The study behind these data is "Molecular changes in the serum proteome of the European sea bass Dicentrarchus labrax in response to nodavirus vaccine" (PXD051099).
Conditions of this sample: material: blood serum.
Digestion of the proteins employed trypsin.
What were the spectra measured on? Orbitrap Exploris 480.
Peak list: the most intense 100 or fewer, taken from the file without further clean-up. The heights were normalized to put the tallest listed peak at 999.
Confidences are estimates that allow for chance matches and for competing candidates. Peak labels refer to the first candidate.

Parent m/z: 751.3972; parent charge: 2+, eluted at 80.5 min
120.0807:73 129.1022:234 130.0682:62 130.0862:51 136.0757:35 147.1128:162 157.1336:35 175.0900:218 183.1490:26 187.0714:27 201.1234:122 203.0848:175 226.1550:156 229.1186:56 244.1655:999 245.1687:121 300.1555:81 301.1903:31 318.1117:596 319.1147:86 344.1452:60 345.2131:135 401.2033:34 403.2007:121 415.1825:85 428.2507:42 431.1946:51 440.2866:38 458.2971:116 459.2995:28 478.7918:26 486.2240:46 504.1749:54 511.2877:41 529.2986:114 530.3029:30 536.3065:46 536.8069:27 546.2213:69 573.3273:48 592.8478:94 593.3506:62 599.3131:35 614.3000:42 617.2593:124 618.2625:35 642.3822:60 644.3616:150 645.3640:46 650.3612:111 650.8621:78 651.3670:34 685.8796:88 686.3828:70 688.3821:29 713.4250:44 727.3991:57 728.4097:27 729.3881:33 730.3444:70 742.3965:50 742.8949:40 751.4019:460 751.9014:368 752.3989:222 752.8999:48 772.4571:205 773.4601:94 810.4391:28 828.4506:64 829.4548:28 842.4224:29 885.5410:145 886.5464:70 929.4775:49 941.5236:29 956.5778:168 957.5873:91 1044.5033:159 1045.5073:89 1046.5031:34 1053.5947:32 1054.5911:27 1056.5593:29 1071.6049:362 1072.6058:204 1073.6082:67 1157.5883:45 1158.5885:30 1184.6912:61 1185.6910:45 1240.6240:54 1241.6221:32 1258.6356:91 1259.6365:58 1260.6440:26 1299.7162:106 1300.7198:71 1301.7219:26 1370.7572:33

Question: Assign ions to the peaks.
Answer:
m/z 147.1128: y(1)+
m/z 244.1655: y(2)+
m/z 345.2131: y(3)+
m/z 458.2971: y(4)+
m/z 573.3273: y(5)+
m/z 644.3616: y(6)+
m/z 772.4571: y(7)+
m/z 885.5410: y(8)+
m/z 956.5778: y(9)+
m/z 478.7918: y(9)++
m/z 1071.6049: y(10)+
m/z 536.3065: y(10)++
m/z 1184.6912: y(11)+
m/z 592.8478: y(11)++
m/z 1299.7162: y(12)+
m/z 650.3612: y(12)++
m/z 1370.7572: y(13)+
m/z 685.8796: y(13)++
m/z 203.0848: b(2)+
m/z 318.1117: b(3)+
m/z 431.1946: b(4)+
m/z 546.2213: b(5)+
m/z 617.2593: b(6)+
m/z 730.3444: b(7)+
m/z 929.4775: b(9)+
m/z 1044.5033: b(10)+
m/z 1157.5883: b(11)+
m/z 1258.6356: b(12)+
m/z 129.1022: y(1)-H2O+
m/z 130.0862: y(1)-NH3+
m/z 226.1550: y(2)-H2O+
m/z 440.2866: y(4)-H2O+
m/z 1053.5947: y(10)-H2O+
m/z 1240.6240: b(12)-H2O+
m/z 175.0900: a(2)+
m/z 403.2007: a(4)+
m/z 742.3965: precursor-H2O++
m/z 751.4019: precursor++
m/z 187.0714: int AD
m/z 201.1234: int DI-CO
m/z 229.1186: int DI
m/z 300.1555: int ADI
m/z 344.1452: int DID
m/z 401.2033: int ADIT
m/z 415.1825: int ADID
m/z 428.2507: int DALK
m/z 245.1687: y(2)+ iso1
m/z 319.1147: b(3)+ iso1
m/z 459.2995: y(4)+ iso1
m/z 536.8069: y(10)++ iso1
m/z 593.3506: y(11)++ iso1
m/z 618.2625: b(6)+ iso1
m/z 645.3640: y(6)+ iso1
m/z 650.8621: y(12)++ iso1
m/z 651.3670: y(12)++ iso2
m/z 686.3828: y(13)++ iso1
m/z 742.8949: precursor-H2O++ iso1
m/z 751.9014: precursor++ iso1
m/z 752.3989: precursor++ iso2
m/z 752.8999: precursor++ iso3
m/z 773.4601: y(7)+ iso1
m/z 886.5464: y(8)+ iso1
m/z 957.5873: y(9)+ iso1
m/z 1045.5073: b(10)+ iso1
m/z 1046.5031: b(10)+ iso2
m/z 1054.5911: y(10)-H2O+ iso1
m/z 1072.6058: y(10)+ iso1
m/z 1073.6082: y(10)+ iso2
m/z 1158.5885: b(11)+ iso1
m/z 1185.6910: y(11)+ iso1
m/z 1241.6221: b(12)-H2O+ iso1
m/z 1259.6365: b(12)+ iso1
m/z 1260.6440: b(12)+ iso2
m/z 1300.7198: y(12)+ iso1
m/z 1301.7219: y(12)+ iso2

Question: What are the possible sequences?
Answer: MADIDALKADITPK (confidence 99%)

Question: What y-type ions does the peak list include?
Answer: y1, y2, y3, y4, y5, y6, y7, y8, y9, y10, y11, y12 and y13.

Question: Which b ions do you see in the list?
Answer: b2, b3, b4, b5, b6, b7, b9, b10, b11 and b12.

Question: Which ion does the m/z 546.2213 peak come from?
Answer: The m/z 546.2213 peak is b(5)+, meaning the first 5 residues (MADID), charge 1+.